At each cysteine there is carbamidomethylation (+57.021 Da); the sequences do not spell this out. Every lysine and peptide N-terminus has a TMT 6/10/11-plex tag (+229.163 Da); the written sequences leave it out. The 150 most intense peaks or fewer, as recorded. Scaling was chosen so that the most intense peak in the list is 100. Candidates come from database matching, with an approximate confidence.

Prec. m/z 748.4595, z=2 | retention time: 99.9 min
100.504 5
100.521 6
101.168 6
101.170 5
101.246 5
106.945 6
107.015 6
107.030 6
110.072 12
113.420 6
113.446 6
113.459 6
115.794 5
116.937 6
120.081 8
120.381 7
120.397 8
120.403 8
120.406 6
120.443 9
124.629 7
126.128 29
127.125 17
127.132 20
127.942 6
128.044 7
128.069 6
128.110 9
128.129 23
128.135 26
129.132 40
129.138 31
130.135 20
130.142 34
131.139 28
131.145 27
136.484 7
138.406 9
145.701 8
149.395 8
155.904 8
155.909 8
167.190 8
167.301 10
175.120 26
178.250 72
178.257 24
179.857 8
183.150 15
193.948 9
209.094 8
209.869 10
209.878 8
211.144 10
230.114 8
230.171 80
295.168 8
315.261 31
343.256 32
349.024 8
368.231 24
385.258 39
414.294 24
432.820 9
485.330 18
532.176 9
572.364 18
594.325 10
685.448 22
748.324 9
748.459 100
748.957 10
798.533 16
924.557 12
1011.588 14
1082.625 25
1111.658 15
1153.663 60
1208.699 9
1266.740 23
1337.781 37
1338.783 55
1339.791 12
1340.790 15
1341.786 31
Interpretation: IAASLLSPEPIR (prob. 99%)
PTMs: only the fixed ones
Formula: C65[13C]4H119N16[15N]O19
Monoisotopic mass: 1494.8973 Da
Error: +4.8 ppm
Share of listed intensity explained: 58%
Protein: UDP-N-acetylglucosamine 1-carboxyvinyltransferase (murA, B8FZ31)
Species: Desulfitobacterium hafniense
Peptide ends: one end was not made by the enzyme
Stretches of unproven order: S7-E9, P10-I11
Interpreted peaks:
y1 175.120
y3 385.258
y8 924.557
y9 1011.588
y10 1082.625
y11 1153.663
b1 343.256
b2 414.294
b3 485.330
b4 572.364
b5 685.448
b6 798.533
b9 1111.658
y3-NH3 368.231
y5-NH3 594.325
a1 315.261
precursor 2+ 748.459
AAS internal 230.114
whole tag 230.171
reporter 126.128
reporter 127.125
reporter 127.132
reporter 128.129
reporter 128.135
reporter 129.132
reporter 129.138
reporter 130.135
reporter 130.142
reporter 131.139
reporter 131.145
precursor 2+ isotope 748.957

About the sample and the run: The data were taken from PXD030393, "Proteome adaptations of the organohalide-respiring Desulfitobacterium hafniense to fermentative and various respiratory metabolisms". The biological source of the sample is Desulfitobacterium hafniense DCB-2. Sample conditions: strain: DCB-2; material: cells; extract: OFF-Gel peptide fraction; fraction: 04. The sample was digested using trypsin. Data were collected with HCD fragmentation on Orbitrap Fusion Lumos.